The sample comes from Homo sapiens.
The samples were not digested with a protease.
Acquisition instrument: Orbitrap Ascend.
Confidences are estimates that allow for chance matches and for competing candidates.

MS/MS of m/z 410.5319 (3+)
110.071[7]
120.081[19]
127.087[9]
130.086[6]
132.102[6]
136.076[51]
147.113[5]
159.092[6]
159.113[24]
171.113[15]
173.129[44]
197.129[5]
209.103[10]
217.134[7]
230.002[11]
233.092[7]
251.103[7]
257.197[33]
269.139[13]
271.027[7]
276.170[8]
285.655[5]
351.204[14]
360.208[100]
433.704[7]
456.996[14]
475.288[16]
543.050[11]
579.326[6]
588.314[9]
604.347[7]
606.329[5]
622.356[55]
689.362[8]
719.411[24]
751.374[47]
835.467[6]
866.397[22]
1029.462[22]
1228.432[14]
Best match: SIYDGDEFRK
Confidence: 99%
Matched intensity: 34%
Bond coverage: 5 of 9
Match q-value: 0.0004
Protein match: E3 ubiquitin-protein ligase RNF14 (RNF14, Q9UBS8)
Location: 18-27
Precursor neutral mass: 1228.574 Da
Residues the ladder does not order: S1-I2, G5-D6, E7-R9
Fragment ions: {"147.113": "y1", "579.326": "y4", "751.374": "y6", "866.397": "y7", "433.704": "y7^2+", "1029.462": "y8", "130.086": "y1-17", "217.134": "y3-17^2+", "173.129": "a2", "120.081": "F immonium", "136.076": "Y immonium"}